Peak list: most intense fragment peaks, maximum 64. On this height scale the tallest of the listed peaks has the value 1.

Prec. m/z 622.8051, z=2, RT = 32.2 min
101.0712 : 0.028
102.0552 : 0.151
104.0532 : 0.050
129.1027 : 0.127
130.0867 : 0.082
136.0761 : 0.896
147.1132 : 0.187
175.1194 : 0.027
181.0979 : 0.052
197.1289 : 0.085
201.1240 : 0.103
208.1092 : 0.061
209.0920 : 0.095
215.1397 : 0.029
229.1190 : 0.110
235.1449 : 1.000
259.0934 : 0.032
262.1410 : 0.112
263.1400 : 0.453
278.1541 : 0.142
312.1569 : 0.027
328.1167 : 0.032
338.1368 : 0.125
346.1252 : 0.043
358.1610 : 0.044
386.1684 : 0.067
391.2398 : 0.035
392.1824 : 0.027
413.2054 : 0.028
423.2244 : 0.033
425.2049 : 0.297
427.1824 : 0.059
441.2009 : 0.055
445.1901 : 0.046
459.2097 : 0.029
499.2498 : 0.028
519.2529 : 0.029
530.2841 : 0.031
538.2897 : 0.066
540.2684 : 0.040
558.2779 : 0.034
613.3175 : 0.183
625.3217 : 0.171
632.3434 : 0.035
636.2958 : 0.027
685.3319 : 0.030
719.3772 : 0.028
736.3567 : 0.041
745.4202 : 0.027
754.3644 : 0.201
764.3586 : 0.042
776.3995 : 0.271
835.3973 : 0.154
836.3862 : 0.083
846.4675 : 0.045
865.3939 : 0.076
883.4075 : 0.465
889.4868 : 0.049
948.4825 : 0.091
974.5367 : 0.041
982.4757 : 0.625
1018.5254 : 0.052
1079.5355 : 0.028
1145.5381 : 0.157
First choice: VYVEESIYDK 90%
Mass error: -1.3 ppm; Backbone bonds with an ion: 9 of 9; Protein: Potassium-activated aldehyde dehydrogenase, mitochondrial (ALD4, P46367); Position in protein: 330-339; Precursor neutral mass: 1243.596 Da; Order not shown by the fragments: none
Ion assignments:
| m/z | ion |
|---|---|
| 147.1132 | y(1)+ |
| 262.1410 | y(2)+ |
| 425.2049 | y(3)+ |
| 538.2897 | y(4)+ |
| 625.3217 | y(5)+ |
| 754.3644 | y(6)+ |
| 883.4075 | y(7)+ |
| 982.4757 | y(8)+ |
| 1145.5381 | y(9)+ |
| 263.1400 | b(2)+ |
| 129.1027 | y(1)-H2O+ |
| 130.0867 | y(1)-NH3+ |
| 736.3567 | y(6)-H2O+ |
| 865.3939 | y(7)-H2O+ |
| 235.1449 | a(2)+ |
| 201.1240 | internal-SI |
| 229.1190 | internal-VE |
| 259.0934 | internal-EE |
| 328.1167 | internal-EES-H2O |
| 346.1252 | internal-EES |
| 358.1610 | internal-VEE |
| 392.1824 | internal-YVE |
| 459.2097 | internal-EESI |
| 102.0552 | imm E |
| 136.0761 | imm Y |

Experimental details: Organism(s): Saccharomyces cerevisiae. Sample details: material: mitochondria; genotype: wild type; method: Orbitrap Exploris 480, DDA positive mode. The digest was prepared with trypsin. Fragmentation was carried out by HCD.